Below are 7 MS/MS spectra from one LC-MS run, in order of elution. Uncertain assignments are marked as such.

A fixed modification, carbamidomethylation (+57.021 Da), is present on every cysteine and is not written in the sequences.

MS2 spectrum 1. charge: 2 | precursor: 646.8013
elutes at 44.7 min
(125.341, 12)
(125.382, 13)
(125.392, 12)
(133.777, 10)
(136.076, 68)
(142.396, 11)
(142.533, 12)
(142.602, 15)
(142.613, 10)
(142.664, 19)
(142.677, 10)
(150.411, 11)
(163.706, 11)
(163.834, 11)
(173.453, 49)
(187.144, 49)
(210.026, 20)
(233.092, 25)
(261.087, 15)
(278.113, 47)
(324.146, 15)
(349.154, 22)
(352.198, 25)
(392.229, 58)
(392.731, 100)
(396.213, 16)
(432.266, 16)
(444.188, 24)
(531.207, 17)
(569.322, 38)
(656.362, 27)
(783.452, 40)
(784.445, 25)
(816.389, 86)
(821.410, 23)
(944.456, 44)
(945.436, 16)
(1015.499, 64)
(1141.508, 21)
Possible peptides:
  YNAQCQETIR(+10) 70%
Annotated peaks: imm. Y = 136.076, b2-NH3 = 261.087, b2 = 278.113, b3 = 349.154, y5 = 656.362, y6 = 816.389, y7 = 944.456, y8 = 1015.499

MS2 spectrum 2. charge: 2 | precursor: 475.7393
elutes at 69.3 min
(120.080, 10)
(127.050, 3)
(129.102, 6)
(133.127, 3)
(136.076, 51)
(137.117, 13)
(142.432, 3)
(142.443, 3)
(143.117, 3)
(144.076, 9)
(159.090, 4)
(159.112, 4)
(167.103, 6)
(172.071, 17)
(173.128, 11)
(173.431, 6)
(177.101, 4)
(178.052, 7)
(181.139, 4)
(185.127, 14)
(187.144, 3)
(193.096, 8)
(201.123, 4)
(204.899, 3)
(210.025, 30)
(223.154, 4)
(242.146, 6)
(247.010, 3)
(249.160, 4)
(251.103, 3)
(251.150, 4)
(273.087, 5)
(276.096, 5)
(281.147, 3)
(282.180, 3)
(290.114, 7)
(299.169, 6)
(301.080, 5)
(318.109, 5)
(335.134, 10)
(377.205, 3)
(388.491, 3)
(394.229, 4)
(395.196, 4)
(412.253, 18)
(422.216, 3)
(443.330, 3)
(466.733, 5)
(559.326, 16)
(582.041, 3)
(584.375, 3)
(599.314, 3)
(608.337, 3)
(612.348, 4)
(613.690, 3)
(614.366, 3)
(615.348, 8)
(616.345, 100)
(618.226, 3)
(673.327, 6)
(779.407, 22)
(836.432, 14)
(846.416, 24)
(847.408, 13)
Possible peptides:
  NGYGFINR(+10) 99%
Error: -0.5 ppm; Matched intensity: 53%; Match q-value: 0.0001
Annotated peaks: imm. F = 120.080, imm. Y = 136.076, a2 = 144.076, b2 = 172.071, y1 = 185.127, y2 = 299.169, b3-NH3 = 318.109, b3 = 335.134, y3 = 412.253, precursor-H2O++ = 466.733, y4 = 559.326, y5-NH3 = 599.314, y5 = 616.345, y6 = 779.407, y7 = 836.432

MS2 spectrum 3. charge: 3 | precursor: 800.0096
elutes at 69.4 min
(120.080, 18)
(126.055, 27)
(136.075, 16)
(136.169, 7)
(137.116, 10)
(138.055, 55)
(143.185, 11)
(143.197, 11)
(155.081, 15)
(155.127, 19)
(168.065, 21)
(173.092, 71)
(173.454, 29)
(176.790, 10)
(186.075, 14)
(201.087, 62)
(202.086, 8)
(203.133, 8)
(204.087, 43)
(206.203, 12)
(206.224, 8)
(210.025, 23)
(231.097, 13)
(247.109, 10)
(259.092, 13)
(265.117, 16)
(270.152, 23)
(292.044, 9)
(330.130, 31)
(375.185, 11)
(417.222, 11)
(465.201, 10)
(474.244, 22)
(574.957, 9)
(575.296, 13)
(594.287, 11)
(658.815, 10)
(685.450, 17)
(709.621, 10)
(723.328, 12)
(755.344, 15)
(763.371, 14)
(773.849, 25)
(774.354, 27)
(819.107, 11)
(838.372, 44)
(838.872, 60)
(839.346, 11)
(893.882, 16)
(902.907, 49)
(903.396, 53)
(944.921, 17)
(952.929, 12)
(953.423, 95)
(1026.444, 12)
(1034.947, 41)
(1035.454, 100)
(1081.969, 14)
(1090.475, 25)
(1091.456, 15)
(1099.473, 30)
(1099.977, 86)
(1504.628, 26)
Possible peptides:
  AEEYTEETEER(+10)EESTTGFDK(+8) 99%
Error: -1.2 ppm; Matched intensity: 61%; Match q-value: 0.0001
Annotated peaks: imm. F = 120.080, imm. Y = 136.075, y1-H2O = 137.116, y1 = 155.127, a2 = 173.092, b2 = 201.087, int. TE = 231.097, int. YT-H2O = 247.109, int. EE = 259.092, int. YT = 265.117, y2 = 270.152, b3 = 330.130, y3 = 417.222, y4 = 474.244, y5 = 575.296, y10++ = 594.287, y11++ = 658.815, y12++ = 723.328, y7 = 763.371, y13++ = 773.849, y13++ iso1 = 774.354, y14++ = 838.372, y14++ iso1 = 838.872, y15-H2O++ = 893.882, y15++ = 902.907, y16-NH3++ = 944.921, y16++ = 953.423, y17-NH3++ = 1026.444, y17++ = 1034.947, y17++ iso1 = 1035.454, y18-H2O++ = 1090.475, y18++ = 1099.473

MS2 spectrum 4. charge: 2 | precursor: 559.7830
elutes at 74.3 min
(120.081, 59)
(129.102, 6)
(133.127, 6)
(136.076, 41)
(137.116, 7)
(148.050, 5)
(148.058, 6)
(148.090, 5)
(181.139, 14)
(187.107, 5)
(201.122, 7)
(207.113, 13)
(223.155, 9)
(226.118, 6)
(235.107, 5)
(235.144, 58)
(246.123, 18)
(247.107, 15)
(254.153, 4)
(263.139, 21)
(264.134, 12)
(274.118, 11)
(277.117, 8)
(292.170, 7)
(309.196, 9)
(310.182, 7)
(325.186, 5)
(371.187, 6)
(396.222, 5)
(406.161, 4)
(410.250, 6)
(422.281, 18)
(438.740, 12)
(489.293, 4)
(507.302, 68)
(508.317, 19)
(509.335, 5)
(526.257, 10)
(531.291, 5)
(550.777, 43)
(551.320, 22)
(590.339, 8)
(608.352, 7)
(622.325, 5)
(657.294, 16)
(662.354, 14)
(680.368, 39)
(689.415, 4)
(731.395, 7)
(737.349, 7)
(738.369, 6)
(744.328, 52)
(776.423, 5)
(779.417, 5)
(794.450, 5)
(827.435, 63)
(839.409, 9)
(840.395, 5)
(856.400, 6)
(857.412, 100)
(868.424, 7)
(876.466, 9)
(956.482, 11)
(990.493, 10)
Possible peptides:
  QYFEEIQR(+6) 99%
Error: +1.3 ppm; Matched intensity: 37%; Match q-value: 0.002
Annotated peaks: imm. F = 120.081, imm. Y = 136.076, y1 = 181.139, a2 = 264.134, b2-H2O = 274.118, y2-NH3 = 292.170, y2 = 309.196, int. FEE = 406.161, y3 = 422.281, precursor-H2O++ = 550.777, y4 = 551.320, y5-H2O = 662.354, y5 = 680.368, y6 = 827.435, y7 = 990.493

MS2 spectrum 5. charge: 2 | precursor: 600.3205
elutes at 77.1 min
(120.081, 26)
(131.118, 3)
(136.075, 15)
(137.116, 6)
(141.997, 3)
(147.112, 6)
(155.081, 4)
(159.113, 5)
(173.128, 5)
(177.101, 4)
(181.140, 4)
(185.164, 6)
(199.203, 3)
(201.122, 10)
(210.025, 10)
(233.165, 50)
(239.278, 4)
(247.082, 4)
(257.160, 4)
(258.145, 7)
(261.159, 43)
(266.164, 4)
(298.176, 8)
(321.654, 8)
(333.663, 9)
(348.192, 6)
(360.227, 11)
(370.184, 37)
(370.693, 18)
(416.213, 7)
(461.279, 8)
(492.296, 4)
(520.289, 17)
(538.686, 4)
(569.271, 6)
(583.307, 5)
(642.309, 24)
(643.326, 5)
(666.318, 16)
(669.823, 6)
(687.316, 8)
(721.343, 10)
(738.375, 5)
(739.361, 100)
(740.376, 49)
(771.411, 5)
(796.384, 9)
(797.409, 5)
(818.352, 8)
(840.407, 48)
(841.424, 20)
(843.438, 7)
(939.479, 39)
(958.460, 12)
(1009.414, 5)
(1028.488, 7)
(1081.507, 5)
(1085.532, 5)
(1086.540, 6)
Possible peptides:
  LFVTPPEGSSR(+10) 99%
Error: +3.6 ppm; Matched intensity: 57%; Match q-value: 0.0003
Annotated peaks: imm. F = 120.081, int. VT-CO = 173.128, int. VT = 201.122, a2 = 233.165, b2 = 261.159, int. VTP = 298.176, y6++ = 321.654, int. FVT = 348.192, b3 = 360.227, y7++ = 370.184, y4 = 416.213, b4 = 461.279, y6 = 642.309, y7-H2O = 721.343, y7 = 739.361, y8 = 840.407, y9 = 939.479, y10 = 1086.540

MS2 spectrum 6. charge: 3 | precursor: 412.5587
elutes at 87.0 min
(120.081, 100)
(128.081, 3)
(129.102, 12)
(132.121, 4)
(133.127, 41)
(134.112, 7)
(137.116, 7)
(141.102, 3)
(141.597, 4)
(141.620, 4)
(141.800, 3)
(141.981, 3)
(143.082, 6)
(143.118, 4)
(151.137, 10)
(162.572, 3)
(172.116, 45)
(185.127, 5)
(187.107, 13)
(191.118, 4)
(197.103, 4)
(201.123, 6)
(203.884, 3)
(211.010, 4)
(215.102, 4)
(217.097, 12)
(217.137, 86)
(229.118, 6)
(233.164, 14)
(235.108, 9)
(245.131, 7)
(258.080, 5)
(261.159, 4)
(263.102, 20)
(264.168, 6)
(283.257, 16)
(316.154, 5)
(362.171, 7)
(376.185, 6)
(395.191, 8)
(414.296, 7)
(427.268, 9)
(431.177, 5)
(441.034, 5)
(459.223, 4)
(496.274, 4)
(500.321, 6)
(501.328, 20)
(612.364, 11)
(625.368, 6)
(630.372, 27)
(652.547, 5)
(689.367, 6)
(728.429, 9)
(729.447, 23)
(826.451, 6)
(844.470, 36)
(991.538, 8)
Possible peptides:
  MIFDVESMK(+4)K(+4) 99%
Error: +0.1 ppm; Matched intensity: 72%; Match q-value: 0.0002
Annotated peaks: imm. F = 120.081, y1-H2O = 133.127, y1-NH3 = 134.112, y1 = 151.137, int. DV-CO = 187.107, int. VE-CO = 201.123, int. DV = 215.102, a2 = 217.137, int. VE = 229.118, int. IF-CO = 233.164, int. FD-CO = 235.108, b2 = 245.131, int. IF = 261.159, int. FD = 263.102, int. MK(+4) = 264.168, y2 = 283.257, int. FDV = 362.171, int. IFD = 376.185, y3 = 414.296, int. DVES = 431.177, y8++ = 496.274, y4 = 501.328, y5-H2O = 612.364, y5 = 630.372, y6 = 729.447, y7-H2O = 826.451, y7 = 844.470, y8 = 991.538

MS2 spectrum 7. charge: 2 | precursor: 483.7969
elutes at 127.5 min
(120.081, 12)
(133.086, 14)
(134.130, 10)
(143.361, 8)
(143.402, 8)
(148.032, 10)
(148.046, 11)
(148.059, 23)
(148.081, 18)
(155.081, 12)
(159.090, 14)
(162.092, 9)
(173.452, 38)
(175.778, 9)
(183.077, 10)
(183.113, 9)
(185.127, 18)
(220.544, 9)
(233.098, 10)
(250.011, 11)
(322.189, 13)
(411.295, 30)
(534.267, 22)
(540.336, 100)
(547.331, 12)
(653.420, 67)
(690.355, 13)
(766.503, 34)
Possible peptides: no confident match

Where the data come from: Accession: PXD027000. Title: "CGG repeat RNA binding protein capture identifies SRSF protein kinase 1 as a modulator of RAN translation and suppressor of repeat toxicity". The sample comes from Homo sapiens. Conditions of this sample: strain: HEK293T; material: cells; extract: FLAG pull-down of PP7-tagged RNA. Proteins were subjected to digestion with trypsin. Acquired on Orbitrap Fusion with HCD.